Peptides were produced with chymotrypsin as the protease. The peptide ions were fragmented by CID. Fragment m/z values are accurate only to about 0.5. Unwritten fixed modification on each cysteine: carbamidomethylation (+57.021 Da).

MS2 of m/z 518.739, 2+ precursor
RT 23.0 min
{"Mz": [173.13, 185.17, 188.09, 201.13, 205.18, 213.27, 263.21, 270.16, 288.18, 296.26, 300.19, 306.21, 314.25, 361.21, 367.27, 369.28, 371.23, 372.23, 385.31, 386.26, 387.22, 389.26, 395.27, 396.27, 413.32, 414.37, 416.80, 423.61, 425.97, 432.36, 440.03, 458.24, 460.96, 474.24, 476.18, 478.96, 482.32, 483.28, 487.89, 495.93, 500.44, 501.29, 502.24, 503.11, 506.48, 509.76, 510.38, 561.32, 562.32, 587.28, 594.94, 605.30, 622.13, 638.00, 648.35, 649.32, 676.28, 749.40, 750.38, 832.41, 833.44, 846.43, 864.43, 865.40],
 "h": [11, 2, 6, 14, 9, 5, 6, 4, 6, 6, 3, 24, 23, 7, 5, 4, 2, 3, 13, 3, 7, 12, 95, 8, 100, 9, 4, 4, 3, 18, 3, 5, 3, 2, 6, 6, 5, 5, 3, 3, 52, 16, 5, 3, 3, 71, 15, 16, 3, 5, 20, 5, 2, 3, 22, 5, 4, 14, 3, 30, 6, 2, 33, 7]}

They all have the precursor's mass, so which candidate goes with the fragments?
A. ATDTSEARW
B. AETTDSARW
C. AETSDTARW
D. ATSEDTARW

A - ATDTSEARW.

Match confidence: 0.99
What each peak is: y1 (205.18), y2 (361.21), y3 (432.36), y4 (561.32), y5 (648.35), y6 (749.40), y7 (864.43), y8 2+ (483.28), b2 (173.13), b3 (288.18), b4 (389.26), b5 (476.18), b6 (605.30), b7 (676.28), b8 (832.41), y7-H2O (846.43), b3-H2O (270.16), b4-H2O (371.23), b5-H2O (458.24), b6-H2O (587.28), precursor-H2O 2+ (509.76), y4 isotope (562.32), y5 isotope (649.32), y6 isotope (750.38), b8 isotope (833.44), y7 isotope (865.40)